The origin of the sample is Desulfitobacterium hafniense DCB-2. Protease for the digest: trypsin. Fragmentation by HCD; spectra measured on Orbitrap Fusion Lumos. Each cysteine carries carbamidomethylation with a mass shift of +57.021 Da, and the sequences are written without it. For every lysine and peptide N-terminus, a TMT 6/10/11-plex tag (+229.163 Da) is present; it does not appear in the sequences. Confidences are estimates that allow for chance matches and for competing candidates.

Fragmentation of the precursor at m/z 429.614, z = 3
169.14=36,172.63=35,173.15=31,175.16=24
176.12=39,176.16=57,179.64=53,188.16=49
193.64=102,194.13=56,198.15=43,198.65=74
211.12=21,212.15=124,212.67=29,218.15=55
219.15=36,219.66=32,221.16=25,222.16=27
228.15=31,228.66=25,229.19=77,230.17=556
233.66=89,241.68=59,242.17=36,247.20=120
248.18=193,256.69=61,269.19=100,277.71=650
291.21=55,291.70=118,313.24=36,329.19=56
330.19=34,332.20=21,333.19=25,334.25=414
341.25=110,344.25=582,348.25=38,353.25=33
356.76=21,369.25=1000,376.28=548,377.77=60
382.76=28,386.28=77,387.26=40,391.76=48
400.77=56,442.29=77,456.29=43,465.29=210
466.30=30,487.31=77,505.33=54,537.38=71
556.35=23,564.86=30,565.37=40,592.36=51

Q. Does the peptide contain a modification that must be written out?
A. Modifications to report: none.

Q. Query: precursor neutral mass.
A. 1285.820 Da, from (m/z − 1.00728) × 3.

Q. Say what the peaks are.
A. 376.28 -> y1+, 505.33 -> y2+, 592.36 -> y3+, 386.28 -> b1+, 193.64 -> b1++, 242.17 -> b2++, 291.70 -> b3++, 348.25 -> b4++, 391.76 -> b5++, 456.29 -> b6++, 487.31 -> y2-H2O+, 466.30 -> b2-NH3+, 233.66 -> b2-NH3++, 565.37 -> b3-NH3+, 382.76 -> b5-H2O++, 230.17 -> whole tag

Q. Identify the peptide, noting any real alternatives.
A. RPVISEK
Certainty: firm, 99%
Alternative assignments: none found

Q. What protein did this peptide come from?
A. Large ribosomal subunit protein uL23 (rplW, B8G1W8), residues 10 to 16.

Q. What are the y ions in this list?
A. y1, y2 and y3.

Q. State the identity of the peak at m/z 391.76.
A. m/z 391.76 is identified as b5++, representing the first 5 residues (RPVIS), charge 2+.